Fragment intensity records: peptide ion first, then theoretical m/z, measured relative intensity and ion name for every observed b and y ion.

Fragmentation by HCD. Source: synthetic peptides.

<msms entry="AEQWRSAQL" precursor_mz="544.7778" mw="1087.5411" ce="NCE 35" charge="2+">
<mz_values>132.102 201.087 260.160 329.146 379.683 415.201 479.230 515.225 574.331 671.326 758.358 760.410 829.395 888.469 957.454 1017.511</mz_values>
<intensity_values>23.0 51.0 7.0 13.0 6.0 3.0 2.0 2.0 31.0 17.0 26.0 87.0 46.0 100.0 29.0 3.0</intensity_values>
<label>"y(1)" "b(2)" "y(2)" "b(3)" "b(6)++" "b(7)++" "b(8)++" "b(4)" "y(5)" "b(5)" "b(6)" "y(6)" "b(7)" "y(7)" "b(8)" "y(8)"</label>
</msms>

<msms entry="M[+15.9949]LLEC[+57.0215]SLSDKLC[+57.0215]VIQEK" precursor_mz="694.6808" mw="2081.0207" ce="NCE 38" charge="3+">
<mz_values>147.113 259.153 261.127 276.155 374.211 404.214 503.253 509.292 517.298 616.366 710.379 776.397 790.395 854.916 889.481 1017.576 1132.603 1219.635 1332.719 1419.751</mz_values>
<intensity_values>82.0 6.0 100.0 52.0 70.0 48.0 9.0 16.0 61.0 27.0 13.0 68.0 6.0 9.0 42.0 21.0 15.0 27.0 8.0 8.0</intensity_values>
<label>"y(1)" "y(4)++" "b(2)" "y(2)" "b(3)" "y(3)" "b(4)" "y(8)++" "y(4)" "y(5)" "y(12)++" "y(6)" "y(13)++" "y(14)++" "y(7)" "y(8)" "y(9)" "y(10)" "y(11)" "y(12)"</label>
</msms>

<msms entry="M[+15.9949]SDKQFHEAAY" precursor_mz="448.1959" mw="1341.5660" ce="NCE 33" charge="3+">
<mz_values>182.081 235.075 253.118 350.102 377.165 445.695 510.216 545.735 581.253 590.257 606.255 753.324 890.383</mz_values>
<intensity_values>100.0 13.0 6.0 5.0 3.0 56.0 88.0 44.0 5.0 1.0 4.0 19.0 4.0</intensity_values>
<label>"y(1)" "b(2)" "y(2)" "b(3)" "b(6)++" "b(7)++" "b(8)++" "b(9)++" "b(10)++" "y(5)" "b(5)" "b(6)" "b(7)"</label>
</msms>